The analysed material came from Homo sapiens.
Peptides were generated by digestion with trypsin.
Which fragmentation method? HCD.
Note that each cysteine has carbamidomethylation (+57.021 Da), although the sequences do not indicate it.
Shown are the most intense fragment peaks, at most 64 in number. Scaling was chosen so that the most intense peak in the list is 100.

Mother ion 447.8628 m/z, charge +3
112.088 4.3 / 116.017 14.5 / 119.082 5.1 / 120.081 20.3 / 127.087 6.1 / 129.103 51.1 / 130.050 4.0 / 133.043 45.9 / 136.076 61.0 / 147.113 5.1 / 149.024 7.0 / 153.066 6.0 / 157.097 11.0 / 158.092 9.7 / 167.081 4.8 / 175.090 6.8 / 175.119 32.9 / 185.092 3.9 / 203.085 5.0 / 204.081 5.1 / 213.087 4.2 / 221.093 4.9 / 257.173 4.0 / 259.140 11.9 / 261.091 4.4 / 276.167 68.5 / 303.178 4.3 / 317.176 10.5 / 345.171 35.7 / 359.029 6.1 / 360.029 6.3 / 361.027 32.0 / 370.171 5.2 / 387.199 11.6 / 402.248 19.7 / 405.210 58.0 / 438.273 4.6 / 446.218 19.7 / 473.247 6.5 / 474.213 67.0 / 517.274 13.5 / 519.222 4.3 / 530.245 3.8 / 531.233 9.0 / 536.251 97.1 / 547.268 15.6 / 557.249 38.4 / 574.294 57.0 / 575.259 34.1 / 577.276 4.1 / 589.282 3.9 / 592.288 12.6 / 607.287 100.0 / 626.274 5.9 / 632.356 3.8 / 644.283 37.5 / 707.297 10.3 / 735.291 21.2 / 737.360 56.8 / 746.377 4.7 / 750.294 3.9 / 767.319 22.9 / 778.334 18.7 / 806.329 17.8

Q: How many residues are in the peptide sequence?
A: The peptide has 11 residues.

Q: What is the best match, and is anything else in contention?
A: RGMETCAMETR [0.99]

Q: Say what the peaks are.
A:
m/z 175.119: y1
m/z 276.167: y2
m/z 405.210: y3
m/z 536.251: y4
m/z 607.287: y5
m/z 767.319: y6
m/z 345.171: b3
m/z 474.213: b4
m/z 575.259: b5
m/z 735.291: b6
m/z 806.329: b7
m/z 158.092: y1-NH3
m/z 259.140: y2-NH3
m/z 387.199: y3-H2O
m/z 519.222: y4-NH3
m/z 589.282: y5-H2O
m/z 750.294: y6-NH3
m/z 557.249: b5-H2O
m/z 317.176: a3
m/z 446.218: a4
m/z 547.268: a5
m/z 707.297: a6
m/z 778.334: a7
m/z 175.090: internal AM-CO
m/z 203.085: internal AM
m/z 261.091: internal ME
m/z 112.088: Imm-R-NH3
m/z 133.043: Imm-C(cam)

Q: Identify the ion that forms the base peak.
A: The ion observed at m/z 607.287 is y5. It represents the last 5 residues (AMETR), charge 1+.